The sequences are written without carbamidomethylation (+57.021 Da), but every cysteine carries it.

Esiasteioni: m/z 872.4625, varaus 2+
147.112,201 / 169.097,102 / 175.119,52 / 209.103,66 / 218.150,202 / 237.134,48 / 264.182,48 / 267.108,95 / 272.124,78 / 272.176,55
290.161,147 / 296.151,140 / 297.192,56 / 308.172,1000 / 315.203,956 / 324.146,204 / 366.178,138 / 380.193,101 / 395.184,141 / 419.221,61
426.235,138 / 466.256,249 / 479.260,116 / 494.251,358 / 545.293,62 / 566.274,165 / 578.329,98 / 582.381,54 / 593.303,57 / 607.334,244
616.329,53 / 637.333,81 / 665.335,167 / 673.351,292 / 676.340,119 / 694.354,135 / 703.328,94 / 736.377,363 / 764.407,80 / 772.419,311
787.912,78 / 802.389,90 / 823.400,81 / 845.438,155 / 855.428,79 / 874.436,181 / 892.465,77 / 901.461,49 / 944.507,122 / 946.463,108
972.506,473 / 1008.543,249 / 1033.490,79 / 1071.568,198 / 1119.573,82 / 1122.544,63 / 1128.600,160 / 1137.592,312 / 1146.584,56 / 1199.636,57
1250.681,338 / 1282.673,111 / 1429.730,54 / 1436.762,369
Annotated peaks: 147.112 is y1, 169.097 is int(PA), 209.103 is int(AH), 218.150 is y2, 237.134 is int(HV), 267.108 is int(EH), 290.161 is b3-18, 296.151 is int(HW-28), 297.192 is y3-18, 308.172 is b3, 315.203 is y3, 324.146 is int(HW), 366.178 is int(EHV), 380.193 is int(IEH), 395.184 is int(AHW), 426.235 is y4-18, 466.256 is a4, 479.260 is int(IEHV), 494.251 is b4, 545.293 is y5, 566.274 is int(HWIE), 607.334 is b5, 616.329 is y6, 673.351 is y7, 736.377 is b6, 772.419 is y8, 855.428 is b7-18, 944.507 is a8, 972.506 is b8, 1008.543 is y10, 1071.568 is b9, 1119.573 is y11-18, 1128.600 is b10, 1137.592 is y11, 1199.636 is b11, 1250.681 is y12, 1282.673 is b12-18, 1429.730 is b13, 1436.762 is y13
Candidate: VAHWIEHVVGATEPAK [99%]
Modified residues: none
Bonds covered: 11 of 15
From protein: Uncharacterized protein (g.16029, A0A1B6GEX7)
Observed mass: 1742.910 Da
Residues whose order the peaks leave open: V1-H3, H7-V8, T12-E13

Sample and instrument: Sample conditions: organism: Cuerna striata; material: spermatostyles (pooled from several males); extract: SDS-PAGE gel slice, in-gel tryptic digest; fraction: gel slice 2. Enzymatic digestion was performed using trypsin. Acquisition instrument: Orbitrap Fusion Lumos.